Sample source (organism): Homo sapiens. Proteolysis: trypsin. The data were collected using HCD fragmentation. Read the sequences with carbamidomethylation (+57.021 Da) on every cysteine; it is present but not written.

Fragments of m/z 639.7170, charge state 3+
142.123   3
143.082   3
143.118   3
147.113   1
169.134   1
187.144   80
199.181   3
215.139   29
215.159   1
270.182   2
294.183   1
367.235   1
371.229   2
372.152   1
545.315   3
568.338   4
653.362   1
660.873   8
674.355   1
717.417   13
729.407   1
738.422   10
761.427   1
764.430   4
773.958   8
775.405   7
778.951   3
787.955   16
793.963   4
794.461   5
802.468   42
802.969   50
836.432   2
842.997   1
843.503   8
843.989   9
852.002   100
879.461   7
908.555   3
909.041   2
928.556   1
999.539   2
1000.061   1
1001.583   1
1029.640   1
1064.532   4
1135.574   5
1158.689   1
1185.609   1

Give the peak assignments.
y1 at 147.11, a2 at 187.14, b2 at 215.14, IVG internal at 270.18, b4 at 371.23, ENQ internal at 372.15, y4 at 545.32, y14+++ at 568.34, y10++ at 660.87, y5 at 674.36, y11++ at 717.42, y12++ at 773.96, y6 at 775.41, y13-NH3++ at 793.96, y13-NH3++ isotope at 794.46, y13++ at 802.47, y13++ isotope at 802.97, y14-H2O++ at 843.00, y14++ at 852.00, y8 at 1001.58, b9 at 1029.64

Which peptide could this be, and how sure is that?
  TIVGLLYRLLTENQRK (99%)